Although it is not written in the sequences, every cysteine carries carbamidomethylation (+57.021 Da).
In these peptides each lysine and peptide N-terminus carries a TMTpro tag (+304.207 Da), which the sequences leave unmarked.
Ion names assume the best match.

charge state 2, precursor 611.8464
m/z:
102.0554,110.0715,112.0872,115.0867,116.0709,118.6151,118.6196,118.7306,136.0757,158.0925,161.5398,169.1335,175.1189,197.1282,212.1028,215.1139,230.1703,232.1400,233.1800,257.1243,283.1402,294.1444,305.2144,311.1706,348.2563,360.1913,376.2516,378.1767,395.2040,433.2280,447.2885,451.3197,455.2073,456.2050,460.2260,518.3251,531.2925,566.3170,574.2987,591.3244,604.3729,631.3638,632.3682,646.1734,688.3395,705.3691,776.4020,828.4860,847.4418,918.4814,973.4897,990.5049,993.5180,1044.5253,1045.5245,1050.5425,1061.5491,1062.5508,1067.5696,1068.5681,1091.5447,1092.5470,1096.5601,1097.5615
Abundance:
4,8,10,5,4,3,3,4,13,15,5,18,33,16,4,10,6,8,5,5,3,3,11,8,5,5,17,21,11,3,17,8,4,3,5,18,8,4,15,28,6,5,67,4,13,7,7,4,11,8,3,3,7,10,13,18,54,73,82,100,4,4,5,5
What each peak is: 175.12 = y1, 232.14 = y2, 395.20 = y3, 591.32 = y5, 705.37 = y6, 776.40 = y7, 847.44 = y8, 376.25 = b1, 447.29 = b2, 518.33 = b3, 632.37 = b4, 828.49 = b6, 158.09 = y1-NH3, 215.11 = y2-NH3, 378.18 = y3-NH3, 574.30 = y5-NH3, 688.34 = y6-NH3, 348.26 = a1, 604.37 = a4, 257.12 = internal AAN, 283.14 = internal ANP, 311.17 = internal NPV, 360.19 = internal PVY, 112.09 = R-NH3 immonium, 136.08 = Y immonium, 305.21 = cleaved tag
Leading candidate: AAANPVYGR [99%]
Precursor error: -0.7 ppm
Share of listed intensity explained: 41%
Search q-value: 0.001
Organism: Homo sapiens
Observed mass: 1221.678 Da
Residues the ladder does not order: P5-V6

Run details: The origin of the sample is Homo sapiens. Experimental condition: strain: HEK293; material: cells; fraction: 8. Proteolysis was carried out with trypsin. Precursors were fragmented using HCD; instrument: Q Exactive.